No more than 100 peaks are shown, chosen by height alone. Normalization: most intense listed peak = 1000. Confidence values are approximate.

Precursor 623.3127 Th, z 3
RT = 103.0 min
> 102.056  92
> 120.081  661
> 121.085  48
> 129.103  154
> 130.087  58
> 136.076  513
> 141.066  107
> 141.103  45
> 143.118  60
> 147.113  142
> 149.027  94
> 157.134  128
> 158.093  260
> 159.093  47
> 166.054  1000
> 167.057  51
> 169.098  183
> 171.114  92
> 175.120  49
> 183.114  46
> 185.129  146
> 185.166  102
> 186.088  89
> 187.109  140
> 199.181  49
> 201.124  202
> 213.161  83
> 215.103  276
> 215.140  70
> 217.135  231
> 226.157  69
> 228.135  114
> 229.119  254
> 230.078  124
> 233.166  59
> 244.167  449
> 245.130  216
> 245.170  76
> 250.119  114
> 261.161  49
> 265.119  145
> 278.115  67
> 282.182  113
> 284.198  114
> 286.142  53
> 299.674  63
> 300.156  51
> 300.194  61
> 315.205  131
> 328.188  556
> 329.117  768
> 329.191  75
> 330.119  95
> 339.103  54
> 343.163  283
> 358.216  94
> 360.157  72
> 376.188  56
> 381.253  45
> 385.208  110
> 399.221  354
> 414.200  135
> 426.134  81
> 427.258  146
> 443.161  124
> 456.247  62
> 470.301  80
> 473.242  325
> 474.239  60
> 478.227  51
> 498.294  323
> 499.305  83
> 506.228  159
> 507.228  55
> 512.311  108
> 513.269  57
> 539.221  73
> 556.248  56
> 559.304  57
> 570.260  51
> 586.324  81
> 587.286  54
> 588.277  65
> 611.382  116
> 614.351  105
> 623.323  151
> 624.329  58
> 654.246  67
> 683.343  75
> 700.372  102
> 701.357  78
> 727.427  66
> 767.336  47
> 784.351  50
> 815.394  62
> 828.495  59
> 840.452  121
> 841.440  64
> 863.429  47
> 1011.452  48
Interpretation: VDIVAINDPFIDLNYM(ox) (99%)
Monoisotopic mass: 1866.9074 Da
Cleavages seen: 11 of 15
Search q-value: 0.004
Source protein: Glyceraldehyde-3-phosphate dehydrogenase (GAPDH, P04406)
Residues: 28-43
Species: Homo sapiens
Termini: one end was not made by the enzyme
Residues whose order the peaks leave open: V1-D2, N7-D8, P9-F10, I11-D12
Labelled peaks:
- 102.056: y1-CH4SO+
- 120.081: Imm-F
- 121.085: Imm-F isotope
- 136.076: Imm-Y
- 166.054: y1+
- 167.057: y1+ isotope
- 187.109: a2+
- 215.103: b2+
- 265.119: y2-CH4SO+
- 284.198: int(IVA)
- 300.194: a3+
- 328.188: b3+
- 329.117: y2+
- 329.191: b3+ isotope
- 330.119: y2+ isotope
- 343.163: int(IND)
- 358.216: int(PFI)
- 360.157: int(DPF)
- 376.188: int(FID)
- 414.200: int(AIND)
- 426.134: y3-NH3+
- 427.258: b4+
- 443.161: y3+
- 456.247: int(IDLN)
- 470.301: a5+
- 473.242: int(DPFI)
- 498.294: b5+
- 506.228: int(DLNY)
- 507.228: int(DLNY) isotope
- 539.221: y4-NH3+
- 556.248: y4+
- 586.324: int(PFIDL)
- 611.382: b6+
- 654.246: y5-NH3+
- 700.372: int(PFIDLN)
- 767.336: y6-NH3+
- 784.351: y6+
- 840.452: b8+
- 1011.452: y8-NH3+

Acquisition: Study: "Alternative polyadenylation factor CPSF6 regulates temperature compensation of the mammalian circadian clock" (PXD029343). organism=Homo sapiens. Conditions of this sample: strain: U-2 OS; material: cells. For digestion, trypsin was used. The mass spectrometer used was Q Exactive HF, with HCD as the fragmentation method.